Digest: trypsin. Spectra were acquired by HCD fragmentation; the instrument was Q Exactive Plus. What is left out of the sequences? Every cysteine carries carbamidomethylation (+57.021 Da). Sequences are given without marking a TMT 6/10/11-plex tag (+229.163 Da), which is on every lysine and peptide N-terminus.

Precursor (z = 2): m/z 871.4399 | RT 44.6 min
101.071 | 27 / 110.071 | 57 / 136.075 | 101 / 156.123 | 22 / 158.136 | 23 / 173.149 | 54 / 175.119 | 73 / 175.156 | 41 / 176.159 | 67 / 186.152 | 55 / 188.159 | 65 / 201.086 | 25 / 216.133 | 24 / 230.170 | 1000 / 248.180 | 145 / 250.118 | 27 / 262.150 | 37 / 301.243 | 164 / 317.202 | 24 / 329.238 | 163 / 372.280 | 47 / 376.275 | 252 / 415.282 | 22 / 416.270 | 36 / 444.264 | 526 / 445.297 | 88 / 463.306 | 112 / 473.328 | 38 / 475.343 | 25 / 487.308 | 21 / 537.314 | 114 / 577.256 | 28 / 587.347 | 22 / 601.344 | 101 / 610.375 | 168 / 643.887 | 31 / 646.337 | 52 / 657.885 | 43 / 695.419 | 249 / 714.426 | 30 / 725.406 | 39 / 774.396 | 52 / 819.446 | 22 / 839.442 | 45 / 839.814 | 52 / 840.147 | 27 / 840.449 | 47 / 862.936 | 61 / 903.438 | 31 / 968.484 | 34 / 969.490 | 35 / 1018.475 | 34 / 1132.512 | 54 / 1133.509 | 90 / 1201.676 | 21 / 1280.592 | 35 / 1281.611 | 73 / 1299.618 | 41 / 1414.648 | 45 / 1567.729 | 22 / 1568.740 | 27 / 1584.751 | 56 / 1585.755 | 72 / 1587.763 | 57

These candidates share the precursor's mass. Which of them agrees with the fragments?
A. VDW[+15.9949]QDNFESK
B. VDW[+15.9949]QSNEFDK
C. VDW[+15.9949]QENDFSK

C.

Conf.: 0.90
Marked peaks: {"376.275": "y1", "463.306": "y2", "610.375": "y3", "725.406": "y4", "839.442": "y5", "968.484": "y6", "329.238": "b1", "444.264": "b2", "646.337": "b3", "774.396": "b4", "903.438": "b5", "1132.512": "b7", "445.297": "y2-18", "301.243": "a1", "416.270": "a2", "101.071": "imm Q", "230.170": "intact tag", "840.449": "y5 isotope", "969.490": "y6 isotope"}